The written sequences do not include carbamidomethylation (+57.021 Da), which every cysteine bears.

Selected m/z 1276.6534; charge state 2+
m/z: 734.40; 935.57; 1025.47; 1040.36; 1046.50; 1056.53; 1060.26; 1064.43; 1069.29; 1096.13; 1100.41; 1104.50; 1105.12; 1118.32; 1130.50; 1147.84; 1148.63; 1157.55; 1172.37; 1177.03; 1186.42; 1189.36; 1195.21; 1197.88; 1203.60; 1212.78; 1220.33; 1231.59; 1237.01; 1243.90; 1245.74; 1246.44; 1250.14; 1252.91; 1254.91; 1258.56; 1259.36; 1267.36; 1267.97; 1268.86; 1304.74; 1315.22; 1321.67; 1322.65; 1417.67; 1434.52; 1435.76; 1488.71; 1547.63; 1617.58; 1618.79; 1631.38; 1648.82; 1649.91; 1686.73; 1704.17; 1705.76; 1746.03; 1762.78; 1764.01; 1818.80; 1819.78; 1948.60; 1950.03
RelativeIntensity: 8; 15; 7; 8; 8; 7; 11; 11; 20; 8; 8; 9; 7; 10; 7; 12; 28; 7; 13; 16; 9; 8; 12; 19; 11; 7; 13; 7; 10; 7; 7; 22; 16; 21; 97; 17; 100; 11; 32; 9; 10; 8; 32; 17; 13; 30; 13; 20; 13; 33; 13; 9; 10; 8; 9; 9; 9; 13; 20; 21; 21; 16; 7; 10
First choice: TGVSASTWNTIITRESNWNSTVK (confidence 99%)
Modified residues: none
Theoretical neutral mass: 2551.2667 Da
Mass error: +10.0 ppm
Cleavages seen: 11 of 22
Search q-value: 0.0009
Order not shown by the fragments: T1-S4, A5-S6, T7-W8, S16-N17, W18-K23
Peaks accounted for:
| m/z | ion |
|---|---|
| 734.40 | y6 |
| 935.57 | y8 |
| 1064.43 | y9 |
| 1220.33 | y10 |
| 1321.67 | y11 |
| 1434.52 | y12 |
| 1547.63 | y13 |
| 1648.82 | y14 |
| 1762.78 | y15 |
| 1025.47 | y17^2 |
| 1104.50 | y19^2 |
| 1118.32 | b11 |
| 1231.59 | b12 |
| 1488.71 | b14 |
| 1617.58 | b15 |
| 1818.80 | b17 |
| 1046.50 | y9-H2O |
| 1417.67 | y12-NH3 |
| 1100.41 | b11-H2O |
| 1686.73 | b16-H2O |
| 1267.97 | p-H2O^2 |
| 1322.65 | y11 M+1 |
| 1649.91 | y14 M+1 |
| 1819.78 | b17 M+1 |

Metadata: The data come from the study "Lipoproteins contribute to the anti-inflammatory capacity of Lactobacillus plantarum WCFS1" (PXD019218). Organism: Lactiplantibacillus plantarum WCFS1. Recorded for this sample: strain: WCFS1; material: culture supernatant proteins; medium: chemically defined medium; extract: TCA precipitation, SDS-PAGE gel slices; genotype: lgt deletion mutant; fraction: gel slice 5. The peptides result from digestion with trypsin. Measured on LTQ Orbitrap (CID). Fragment masses are of low resolution, good to about 0.5 m/z.